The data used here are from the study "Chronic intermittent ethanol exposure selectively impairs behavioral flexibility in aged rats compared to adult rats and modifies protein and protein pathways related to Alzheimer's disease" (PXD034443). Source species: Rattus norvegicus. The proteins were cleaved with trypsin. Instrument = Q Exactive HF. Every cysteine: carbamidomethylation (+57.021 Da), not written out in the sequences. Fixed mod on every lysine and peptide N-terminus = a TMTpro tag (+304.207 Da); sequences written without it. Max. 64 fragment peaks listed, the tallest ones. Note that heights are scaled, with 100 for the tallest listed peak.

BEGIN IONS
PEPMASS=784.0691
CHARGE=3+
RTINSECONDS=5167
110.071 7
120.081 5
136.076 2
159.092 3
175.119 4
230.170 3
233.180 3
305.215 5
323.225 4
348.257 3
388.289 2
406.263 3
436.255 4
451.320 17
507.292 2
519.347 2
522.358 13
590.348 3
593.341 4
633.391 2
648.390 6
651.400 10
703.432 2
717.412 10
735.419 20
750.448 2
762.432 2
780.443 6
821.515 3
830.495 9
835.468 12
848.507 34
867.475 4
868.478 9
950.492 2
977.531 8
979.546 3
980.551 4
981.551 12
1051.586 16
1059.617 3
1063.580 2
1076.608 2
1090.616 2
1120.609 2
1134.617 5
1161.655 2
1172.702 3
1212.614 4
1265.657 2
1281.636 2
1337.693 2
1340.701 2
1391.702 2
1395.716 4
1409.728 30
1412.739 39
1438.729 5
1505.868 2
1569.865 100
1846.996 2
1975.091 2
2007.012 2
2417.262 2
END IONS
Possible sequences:
1) TLESIMACCLSEEAK (confidence 0.99)
Calculated monoisotopic mass: 2349.1875 Da
Share of listed intensity explained: 31%
Protein match: Guanine nucleotide-binding protein G(q) subunit alpha (Gnaq, P82471)
Organism: Rattus norvegicus
Precursor neutral mass: 2349.185 Da
Fragment annotation: [(305.22, "tag ion"), (406.26, "b_1"), (451.32, "y_1"), (519.35, "b_2"), (522.36, "y_2"), (633.39, "y_3-H2O"), (648.39, "b_3"), (651.40, "y_3"), (717.41, "b_4-H2O"), (735.42, "b_4"), (762.43, "y_4-H2O"), (780.44, "y_4"), (830.50, "b_5-H2O"), (848.51, "b_5"), (867.48, "y_5"), (979.55, "b_6"), (980.55, "y_6")]